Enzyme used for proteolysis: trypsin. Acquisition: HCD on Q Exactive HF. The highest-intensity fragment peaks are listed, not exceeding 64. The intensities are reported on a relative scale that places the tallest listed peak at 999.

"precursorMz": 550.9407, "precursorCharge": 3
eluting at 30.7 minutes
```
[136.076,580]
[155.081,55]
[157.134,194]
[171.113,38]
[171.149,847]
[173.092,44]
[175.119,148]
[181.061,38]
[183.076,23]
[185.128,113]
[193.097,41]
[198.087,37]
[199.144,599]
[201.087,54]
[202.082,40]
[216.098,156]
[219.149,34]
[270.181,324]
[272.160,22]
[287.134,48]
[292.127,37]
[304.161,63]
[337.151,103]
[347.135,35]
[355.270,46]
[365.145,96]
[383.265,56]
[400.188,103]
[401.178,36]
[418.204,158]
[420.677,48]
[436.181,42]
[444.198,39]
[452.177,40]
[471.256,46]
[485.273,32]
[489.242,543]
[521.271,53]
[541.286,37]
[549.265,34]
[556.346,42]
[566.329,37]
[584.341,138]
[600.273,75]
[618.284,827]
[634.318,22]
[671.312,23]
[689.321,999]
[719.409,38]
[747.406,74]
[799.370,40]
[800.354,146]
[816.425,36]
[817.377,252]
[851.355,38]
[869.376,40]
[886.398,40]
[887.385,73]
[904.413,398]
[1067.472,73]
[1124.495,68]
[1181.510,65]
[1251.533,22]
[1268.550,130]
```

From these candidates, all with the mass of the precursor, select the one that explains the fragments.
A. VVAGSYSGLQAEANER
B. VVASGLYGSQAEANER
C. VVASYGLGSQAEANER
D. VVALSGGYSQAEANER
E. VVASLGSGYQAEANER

Candidate D. Matched b and y ions by option: 9 for A, 12 for B, 11 for C, 17 for D and 11 for E.

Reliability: secure
Fragment matches: 175.119 y(1) +R; 304.161 y(2) +E; 418.204 y(3) +N; 489.242 y(4) +A; 618.284 y(5) +E; 689.321 y(6) +A; 817.377 y(7) +Q; 904.413 y(8) +S; 1067.472 y(9) +Y; 1124.495 y(10) +G; 1181.510 y(11) +G; 1268.550 y(12) +S; 199.144 b(2) +VV; 270.181 b(3) +A; 383.265 b(4) +L; 584.341 b(7) +SGG; 747.406 b(8) +Y; 287.134 y(2)-NH3; 401.178 y(3)-NH3; 600.273 y(5)-H2O; 671.312 y(6)-H2O; 799.370 y(7)-H2O; 800.354 y(7)-NH3; 886.398 y(8)-H2O; 887.385 y(8)-NH3; 444.198 y(8)-NH3++; 1251.533 y(12)-NH3; 566.329 b(7)-H2O; 816.425 b(9)-H2O; 171.149 a(2); 355.270 a(4); 556.346 a(7); 719.409 a(8); 157.134 internal AL-CO; 171.113 internal VA; 173.092 internal AE-CO; 183.076 internal AE-H2O; 185.128 internal AL; 198.087 internal SQ-H2O; 201.087 internal AE; 202.082 internal SGG; 216.098 internal SQ; 272.160 internal ALS; 365.145 internal SGGY; 436.181 internal GYSQ; 136.076 immonium Y